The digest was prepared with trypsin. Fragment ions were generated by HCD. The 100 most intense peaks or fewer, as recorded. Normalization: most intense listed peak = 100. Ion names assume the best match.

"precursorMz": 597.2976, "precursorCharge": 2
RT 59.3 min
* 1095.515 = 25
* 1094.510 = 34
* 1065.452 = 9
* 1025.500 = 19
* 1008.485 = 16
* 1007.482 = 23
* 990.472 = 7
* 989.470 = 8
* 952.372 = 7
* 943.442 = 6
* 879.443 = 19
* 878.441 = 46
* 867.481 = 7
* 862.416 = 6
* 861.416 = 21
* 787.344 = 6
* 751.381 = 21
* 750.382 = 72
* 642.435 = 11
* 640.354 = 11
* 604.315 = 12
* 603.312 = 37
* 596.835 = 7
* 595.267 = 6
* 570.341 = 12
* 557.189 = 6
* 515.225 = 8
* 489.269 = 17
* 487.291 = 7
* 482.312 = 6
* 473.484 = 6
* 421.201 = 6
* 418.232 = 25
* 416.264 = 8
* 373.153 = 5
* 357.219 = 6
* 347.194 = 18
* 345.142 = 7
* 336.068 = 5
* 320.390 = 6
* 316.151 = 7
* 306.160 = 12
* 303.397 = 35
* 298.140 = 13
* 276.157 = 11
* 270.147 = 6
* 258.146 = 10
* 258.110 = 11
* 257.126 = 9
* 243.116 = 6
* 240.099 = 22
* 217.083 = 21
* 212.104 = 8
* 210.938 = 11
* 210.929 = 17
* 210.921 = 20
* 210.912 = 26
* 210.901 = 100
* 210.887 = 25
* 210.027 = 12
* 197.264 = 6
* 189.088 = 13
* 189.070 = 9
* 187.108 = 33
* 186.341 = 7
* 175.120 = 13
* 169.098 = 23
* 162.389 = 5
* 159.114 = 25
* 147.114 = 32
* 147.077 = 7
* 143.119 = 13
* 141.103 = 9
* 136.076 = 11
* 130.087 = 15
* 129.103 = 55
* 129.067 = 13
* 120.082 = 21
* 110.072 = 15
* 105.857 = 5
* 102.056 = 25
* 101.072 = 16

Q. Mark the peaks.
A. 147.114 is y1 +K, 276.157 is y2 +E, 347.194 is y3 +A, 418.232 is y4 +A, 489.269 is y5 +A, 603.312 is y6 +N, 750.382 is y7 +F, 878.441 is y8 +Q, 1007.482 is y9 +E, 1094.510 is y10 +S, 187.108 is b2 +VS, 316.151 is b3 +E, 129.103 is y1-H2O, 130.087 is y1-NH3, 258.146 is y2-H2O, 861.416 is y8-NH3, 989.470 is y9-H2O, 169.098 is b2-H2O, 298.140 is b3-H2O, 159.114 is a2, 189.088 is internal SE-CO, 217.083 is internal SE, 240.099 is internal EQ-H2O, 257.126 is internal NAA, 258.110 is internal EQ, 345.142 is internal SEQ, 101.072 is immonium Q, 102.056 is immonium E, 120.082 is immonium F, 604.315 is y6 isotope, 751.381 is y7 isotope, 862.416 is y8-NH3 isotope, 879.443 is y8 isotope, 990.472 is y9-H2O isotope, 1008.485 is y9 isotope, 1095.515 is y10 isotope

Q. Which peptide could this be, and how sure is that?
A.
- VSEQFNAAAEK 99%

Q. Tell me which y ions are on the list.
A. y1, y2, y3, y4, y5, y6, y7, y8, y9 and y10.

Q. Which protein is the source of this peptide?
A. Acyl-CoA-binding protein homolog (Acbp2, P42281), residues 2 to 12.